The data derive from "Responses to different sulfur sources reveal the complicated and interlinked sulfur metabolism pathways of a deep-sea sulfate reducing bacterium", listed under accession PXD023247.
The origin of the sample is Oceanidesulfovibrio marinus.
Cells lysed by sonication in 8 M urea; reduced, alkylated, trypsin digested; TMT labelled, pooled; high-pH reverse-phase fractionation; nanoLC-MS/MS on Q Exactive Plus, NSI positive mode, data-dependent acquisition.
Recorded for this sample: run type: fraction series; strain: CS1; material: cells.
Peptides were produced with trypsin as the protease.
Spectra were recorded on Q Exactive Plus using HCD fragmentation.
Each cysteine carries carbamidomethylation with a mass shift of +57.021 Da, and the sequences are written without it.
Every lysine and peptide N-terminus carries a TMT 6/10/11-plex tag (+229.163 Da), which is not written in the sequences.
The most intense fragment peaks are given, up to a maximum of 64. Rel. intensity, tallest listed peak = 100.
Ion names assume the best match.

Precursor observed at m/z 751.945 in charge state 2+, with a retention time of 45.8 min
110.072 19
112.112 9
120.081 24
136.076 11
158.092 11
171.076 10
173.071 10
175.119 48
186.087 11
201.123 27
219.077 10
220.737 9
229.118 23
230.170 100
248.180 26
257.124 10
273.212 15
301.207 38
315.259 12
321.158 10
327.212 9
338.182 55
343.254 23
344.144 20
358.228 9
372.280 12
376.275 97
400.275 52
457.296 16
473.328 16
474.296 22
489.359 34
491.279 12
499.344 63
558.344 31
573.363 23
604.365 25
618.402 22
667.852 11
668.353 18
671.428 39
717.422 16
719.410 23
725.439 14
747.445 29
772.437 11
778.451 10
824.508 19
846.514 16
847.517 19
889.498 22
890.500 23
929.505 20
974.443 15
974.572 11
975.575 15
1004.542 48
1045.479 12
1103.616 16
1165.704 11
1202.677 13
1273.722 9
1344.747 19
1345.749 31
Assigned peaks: 175.119 is y1 +R, 338.182 is y2 +Y, 778.451 is y6, 1004.542 is y8 +PE, 1103.616 is y9 +V, 1202.677 is y10 +V, 301.207 is b1 +A, 400.275 is b2 +V, 499.344 is b3 +V, 725.439 is b5 +PE, 824.508 is b6 +V, 1165.704 is b9 +LVE, 158.092 is y1-NH3, 321.158 is y2-NH3, 273.212 is a1, 372.280 is a2, 136.076 is imm(Y), 230.170 is tag ion
What it could be:
* AVVPEVLVEYR: secure
Modified residues: only the fixed ones | Bonds covered: 7 of 10 | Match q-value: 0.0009 | Measured neutral mass: 1501.875 Da | Peptide ends: one end was not made by the enzyme | Order not shown by the fragments: P4-E5, L7-E9